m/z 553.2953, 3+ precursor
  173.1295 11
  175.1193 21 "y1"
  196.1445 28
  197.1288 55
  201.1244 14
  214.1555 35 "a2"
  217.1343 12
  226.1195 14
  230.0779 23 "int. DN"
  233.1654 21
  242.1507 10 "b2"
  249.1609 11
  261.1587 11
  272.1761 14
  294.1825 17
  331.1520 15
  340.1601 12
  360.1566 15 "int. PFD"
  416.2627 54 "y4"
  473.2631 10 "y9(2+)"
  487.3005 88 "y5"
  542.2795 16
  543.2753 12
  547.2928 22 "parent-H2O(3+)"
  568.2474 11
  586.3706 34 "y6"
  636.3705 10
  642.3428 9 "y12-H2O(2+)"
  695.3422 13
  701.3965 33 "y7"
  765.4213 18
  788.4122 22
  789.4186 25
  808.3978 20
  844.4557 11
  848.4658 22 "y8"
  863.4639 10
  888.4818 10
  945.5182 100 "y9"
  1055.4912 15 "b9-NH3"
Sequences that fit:
1. QIDNNKPFDVAGAIR | very strong, 99%
Elemental formula: C72H116N22O23; Mass error: +3.4 ppm; Matched intensity: 54%; Backbone bonds with an ion: 8 of 14; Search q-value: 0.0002; Observed mass: 1656.864 Da

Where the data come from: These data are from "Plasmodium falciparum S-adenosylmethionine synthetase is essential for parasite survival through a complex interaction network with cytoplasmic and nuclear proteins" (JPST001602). Recorded for this sample: organism: Plasmodium falciparum; strain: NF54; extract: streptavidin pull-down of biotinylated proteins; method: nanoLC-MS/MS Orbitrap Exploris 480 DDA positive mode. The enzyme used for digestion was trypsin. Frag. method: HCD.